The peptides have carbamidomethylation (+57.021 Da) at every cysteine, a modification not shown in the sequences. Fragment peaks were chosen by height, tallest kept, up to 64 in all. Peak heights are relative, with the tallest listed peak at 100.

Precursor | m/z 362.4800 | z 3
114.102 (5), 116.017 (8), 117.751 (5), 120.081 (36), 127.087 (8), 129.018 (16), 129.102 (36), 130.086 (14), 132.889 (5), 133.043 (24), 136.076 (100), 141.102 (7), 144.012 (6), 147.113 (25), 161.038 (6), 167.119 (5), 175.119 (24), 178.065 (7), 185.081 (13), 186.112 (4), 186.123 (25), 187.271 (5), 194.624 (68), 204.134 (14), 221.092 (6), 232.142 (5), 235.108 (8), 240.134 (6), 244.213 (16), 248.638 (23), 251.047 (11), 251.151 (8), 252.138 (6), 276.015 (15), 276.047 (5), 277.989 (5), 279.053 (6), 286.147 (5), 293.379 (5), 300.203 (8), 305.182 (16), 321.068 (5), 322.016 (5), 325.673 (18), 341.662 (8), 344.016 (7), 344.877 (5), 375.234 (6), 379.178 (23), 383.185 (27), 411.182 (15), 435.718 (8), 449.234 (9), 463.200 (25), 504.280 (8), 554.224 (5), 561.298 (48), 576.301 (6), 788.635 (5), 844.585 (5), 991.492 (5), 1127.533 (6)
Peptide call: CCDFDGRR
Probability: 0.99
Could also be: none
PTMs: only the fixed ones | Formula: C41H64N16O15S2 | Matched intensity: 27% | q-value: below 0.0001 | From protein: Uncharacterized protein (EHI_004880, C4M083) | Position in protein: 74-81 | Protein's organism: Entamoeba histolytica | Observed mass: 1084.418 Da
Matched peaks:
m/z 120.081: imm F
m/z 133.043: a1
m/z 175.119: y1
m/z 186.112: y3-NH3^2
m/z 194.624: y3^2
m/z 252.138: y4^2
m/z 321.068: b2
m/z 325.673: y5^2
m/z 383.185: y6^2
m/z 463.200: y7^2

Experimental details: Derived from Entamoeba histolytica HM-1:IMSS. Recorded for this sample: strain: HM-1:IMSS; material: trophozoites; genotype: HA-EhRacM overexpression; treatment: DSP crosslinking; medium: BIS medium; extract: anti-HA co-immunoprecipitation eluate. The enzyme used for digestion was trypsin. Tandem mass spectra were obtained on Orbitrap Fusion Lumos.